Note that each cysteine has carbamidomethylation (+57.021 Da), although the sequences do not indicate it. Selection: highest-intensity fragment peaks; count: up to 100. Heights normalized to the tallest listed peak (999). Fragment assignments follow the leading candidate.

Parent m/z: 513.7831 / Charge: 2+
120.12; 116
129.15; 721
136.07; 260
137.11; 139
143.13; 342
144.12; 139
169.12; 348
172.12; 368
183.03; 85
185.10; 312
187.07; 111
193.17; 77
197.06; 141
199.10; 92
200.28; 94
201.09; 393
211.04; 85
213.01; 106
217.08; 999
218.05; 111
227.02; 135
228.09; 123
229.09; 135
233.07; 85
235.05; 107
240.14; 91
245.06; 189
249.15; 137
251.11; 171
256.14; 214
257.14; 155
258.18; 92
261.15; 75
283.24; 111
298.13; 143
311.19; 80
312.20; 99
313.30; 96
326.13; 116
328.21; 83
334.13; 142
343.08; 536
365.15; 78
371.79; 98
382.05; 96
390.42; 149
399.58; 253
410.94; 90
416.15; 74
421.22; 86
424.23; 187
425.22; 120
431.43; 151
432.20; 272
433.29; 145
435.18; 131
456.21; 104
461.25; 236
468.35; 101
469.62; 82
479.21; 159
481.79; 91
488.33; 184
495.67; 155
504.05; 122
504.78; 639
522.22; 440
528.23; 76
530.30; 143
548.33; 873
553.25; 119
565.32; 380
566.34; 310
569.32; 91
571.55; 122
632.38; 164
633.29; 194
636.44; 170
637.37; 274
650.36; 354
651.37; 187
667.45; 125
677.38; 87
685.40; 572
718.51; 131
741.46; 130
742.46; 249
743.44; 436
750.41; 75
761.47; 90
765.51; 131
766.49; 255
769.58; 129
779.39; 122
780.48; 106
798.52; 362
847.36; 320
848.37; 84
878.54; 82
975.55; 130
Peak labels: y1 +R(+10) = 185.10, y2 +L = 298.13, y4 +SY = 548.33, y5 +H = 685.40, y5(2+) = 343.08, y6 +L = 798.52, b2 +EV = 229.09, b4 +LH = 479.21, b6(2+) +SY = 365.15, y4-H2O = 530.30, b2-H2O = 211.04, a2 = 201.09, y3 or b4-H2O = 461.25, p-H2O(2+) = 504.78, Imm-Y = 136.07
Potential peptides:
* EVLHSYLR(+10)	0.99
PTMs: a heavy SILAC label on R8 | Calculated monoisotopic mass: 1025.5533 Da | Precursor error: -1.7 ppm | Cleavages seen: 5 of 7 | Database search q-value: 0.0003 | Organism: Homo sapiens | Order not fixed by the main ion series: E1-V2, S5-Y6

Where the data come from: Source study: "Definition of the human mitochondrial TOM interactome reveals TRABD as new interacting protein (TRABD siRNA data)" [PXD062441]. The sample was obtained from Homo sapiens. Recorded for this sample: strain: HEK293 Flp-In T-REx; material: whole cell lysate; medium: SILAC DMEM high glucose with 10% dialyzed FBS; time: 72 h after siRNA transfection; silac mix: TRABD siRNA versus non-targeting siRNA. Cleaved with trypsin. Note that the data were acquired on Orbitrap Ascend with HCD fragmentation. Expect fragment mass errors of up to 0.5 m/z.